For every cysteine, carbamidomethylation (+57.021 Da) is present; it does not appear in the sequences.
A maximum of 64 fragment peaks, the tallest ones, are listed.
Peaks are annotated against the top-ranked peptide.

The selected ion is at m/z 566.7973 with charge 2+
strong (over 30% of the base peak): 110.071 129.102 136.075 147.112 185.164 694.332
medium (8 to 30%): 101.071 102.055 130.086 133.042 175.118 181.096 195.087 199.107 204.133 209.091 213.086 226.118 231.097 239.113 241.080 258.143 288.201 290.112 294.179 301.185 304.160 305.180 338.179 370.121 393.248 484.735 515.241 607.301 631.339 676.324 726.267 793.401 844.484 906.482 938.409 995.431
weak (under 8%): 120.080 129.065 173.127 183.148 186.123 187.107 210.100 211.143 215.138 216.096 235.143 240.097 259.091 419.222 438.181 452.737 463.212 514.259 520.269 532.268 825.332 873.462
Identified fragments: a_1 at 102.055, y_1-H2O at 129.102, y_1-NH3 at 130.086, y_1 at 147.112, y_2-H2O at 186.123, y_2-NH3 at 187.107, a_2 at 199.107, y_2 at 204.133, b_2-H2O at 209.091, y_3 at 305.180, y_4 at 419.222, y_5 at 520.269, y_6 at 607.301, y_7-H2O at 676.324, y_7 at 694.332, y_8 at 793.401, y_9 at 906.482
Putative peptide: EPLVSSTNTGK (0.99)
Precursor error: +2.5 ppm
Intensity explained: 37%
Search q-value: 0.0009

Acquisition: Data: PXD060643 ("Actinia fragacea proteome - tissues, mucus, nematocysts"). The sample derives from Actinia fragacea. Conditions of this sample: extract: SDT buffer protein extract, trypsin digest. Digest: trypsin. Mass spectrometer: Q Exactive HF.